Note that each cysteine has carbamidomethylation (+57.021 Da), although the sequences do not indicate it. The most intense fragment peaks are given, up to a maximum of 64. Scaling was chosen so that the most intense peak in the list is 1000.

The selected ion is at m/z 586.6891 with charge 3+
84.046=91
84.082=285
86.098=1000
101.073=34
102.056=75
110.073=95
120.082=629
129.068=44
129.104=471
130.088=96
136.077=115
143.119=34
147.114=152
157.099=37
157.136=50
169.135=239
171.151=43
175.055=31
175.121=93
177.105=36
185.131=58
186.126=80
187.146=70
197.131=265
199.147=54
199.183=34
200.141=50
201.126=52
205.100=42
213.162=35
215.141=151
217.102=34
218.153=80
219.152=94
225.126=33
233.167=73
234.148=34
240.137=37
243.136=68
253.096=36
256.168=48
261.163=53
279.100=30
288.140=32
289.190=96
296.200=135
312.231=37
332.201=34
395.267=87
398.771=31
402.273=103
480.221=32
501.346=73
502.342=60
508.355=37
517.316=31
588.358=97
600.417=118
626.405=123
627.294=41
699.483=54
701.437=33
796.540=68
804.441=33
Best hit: KFIAAICASPVVVLAAK (confident, 99%)
Modifications: only the fixed ones
Calculated monoisotopic mass: 1757.0273 Da
Error: +10.3 ppm
Cleavages seen: 9 of 16
Measured neutral mass: 1757.045 Da
Ion assignments: 147.114: y1 +K | 218.153: y2 +A | 289.190: y3 +A | 402.273: y4 +L | 501.346: y5 +V | 600.417: y6 +V | 699.483: y7 +V | 796.540: y8 +P | 398.771: y8 2+ | 804.441: b7 | 129.104: y1-H2O | 130.088: y1-NH3 | 200.141: y2-H2O | 201.126: y2-NH3 | 186.126: b3-H2O 2+ | 626.405: b6-H2O | 157.136: int. IA-CO | 169.135: int. PV-CO | 171.151: int. VV-CO | 185.131: int. IA | 197.131: int. PV | 199.147: int. VV | 213.162: int. VL | 233.167: int. FI-CO | 256.168: int. IAA | 261.163: int. FI | 296.200: int. PVV | 312.231: int. VVL | 332.201: int. FIA | 395.267: int. PVVV | 508.355: int. PVVVL | 84.082: imm. K-NH3 | 86.098: imm. L/I | 120.082: imm. F

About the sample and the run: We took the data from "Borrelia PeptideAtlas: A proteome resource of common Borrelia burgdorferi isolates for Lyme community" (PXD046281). Organism(s): Borreliella burgdorferi. Experimental condition: strain: B31; time: stationary phase; method: Q Exactive.